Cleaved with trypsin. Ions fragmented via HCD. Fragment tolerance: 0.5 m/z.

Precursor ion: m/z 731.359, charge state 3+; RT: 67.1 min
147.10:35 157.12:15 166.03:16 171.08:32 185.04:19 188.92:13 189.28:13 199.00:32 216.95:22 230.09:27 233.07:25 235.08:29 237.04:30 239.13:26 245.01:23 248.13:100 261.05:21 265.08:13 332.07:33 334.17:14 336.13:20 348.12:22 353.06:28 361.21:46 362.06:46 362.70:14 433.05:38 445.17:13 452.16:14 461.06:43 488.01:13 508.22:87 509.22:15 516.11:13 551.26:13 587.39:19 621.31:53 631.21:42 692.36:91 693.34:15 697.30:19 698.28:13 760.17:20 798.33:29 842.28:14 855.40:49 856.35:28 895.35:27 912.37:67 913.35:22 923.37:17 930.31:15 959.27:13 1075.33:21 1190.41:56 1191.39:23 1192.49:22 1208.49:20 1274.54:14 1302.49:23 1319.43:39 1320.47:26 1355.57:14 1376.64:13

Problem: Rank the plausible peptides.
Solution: ESYVVHTNYDEYAIFLTK
Estimated confidence: firm, 99%
Lower-ranked matches: none found

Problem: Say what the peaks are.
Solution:
m/z 147.10: y1
m/z 188.92: a2
m/z 199.00: b2-H2O
m/z 216.95: b2
m/z 230.09: y2-H2O
m/z 248.13: y2
m/z 361.21: y3
m/z 461.06: b4-H2O
m/z 508.22: y4
m/z 509.22: y4 M+1
m/z 621.31: y5
m/z 692.36: y6
m/z 693.34: y6 M+1
m/z 697.30: b6-H2O
m/z 798.33: b7-H2O
m/z 855.40: y7
m/z 856.35: y7 M+1
m/z 912.37: b8-H2O
m/z 930.31: b8
m/z 1190.41: b10-H2O
m/z 1191.39: b10-H2O M+1
m/z 1208.49: b10
m/z 1376.64: y11